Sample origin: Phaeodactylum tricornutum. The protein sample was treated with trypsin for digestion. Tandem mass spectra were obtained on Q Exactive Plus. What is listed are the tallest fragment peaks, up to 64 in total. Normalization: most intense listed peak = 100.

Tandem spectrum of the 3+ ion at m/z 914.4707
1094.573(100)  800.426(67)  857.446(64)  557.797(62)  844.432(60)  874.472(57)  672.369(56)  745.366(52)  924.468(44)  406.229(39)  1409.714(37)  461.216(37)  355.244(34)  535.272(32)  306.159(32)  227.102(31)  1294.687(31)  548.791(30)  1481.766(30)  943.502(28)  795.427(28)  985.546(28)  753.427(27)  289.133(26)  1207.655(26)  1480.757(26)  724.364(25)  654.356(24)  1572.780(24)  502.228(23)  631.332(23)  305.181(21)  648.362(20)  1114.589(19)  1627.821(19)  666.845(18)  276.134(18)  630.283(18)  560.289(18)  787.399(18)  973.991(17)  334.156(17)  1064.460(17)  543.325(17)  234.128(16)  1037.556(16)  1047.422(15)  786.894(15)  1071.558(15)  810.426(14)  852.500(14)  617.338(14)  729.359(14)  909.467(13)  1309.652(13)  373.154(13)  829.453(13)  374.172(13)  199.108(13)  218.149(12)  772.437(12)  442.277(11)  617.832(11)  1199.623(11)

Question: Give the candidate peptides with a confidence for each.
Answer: RVVSTEQGKEFADSLGIEFLETSAK
Posterior probability: 0.99

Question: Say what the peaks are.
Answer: 218.149 -> y2 | 305.181 -> y3 | 355.244 -> b3 | 406.229 -> y4 | 442.277 -> b4 | 535.272 -> y5 | 543.325 -> b5 | 548.791 -> b10-H2O^2 | 557.797 -> b10^2 | 631.332 -> b11^2 | 648.362 -> y6 | 654.356 -> b6-H2O | 666.845 -> b12^2 | 672.369 -> b6 | 724.364 -> b13^2 | 795.427 -> y7 | 800.426 -> b7 | 829.453 -> a8 | 857.446 -> b8 | 909.467 -> b17^2 | 924.468 -> y8 | 973.991 -> b18^2 | 985.546 -> b9 | 1037.556 -> y9 | 1094.573 -> y10 | 1114.589 -> b10 | 1207.655 -> y11 | 1294.687 -> y12 | 1409.714 -> y13 | 1480.757 -> y14 | 1481.766 -> y14 13C | 1627.821 -> y15

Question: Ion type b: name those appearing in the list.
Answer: b3, b4, b5, b6, b7, b8, b9, b10, b11, b12, b13, b17 and b18.

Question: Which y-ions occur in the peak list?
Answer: y2, y3, y4, y5, y6, y7, y8, y9, y10, y11, y12, y13, y14 and y15.

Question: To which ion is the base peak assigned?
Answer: The peak at m/z 1094.573 comes from y10, that is, the last 10 residues (GIEFLETSAK), charge 1+.

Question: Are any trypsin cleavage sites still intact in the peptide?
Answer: Missed cleavages: 2; C-terminal to R1 and K9.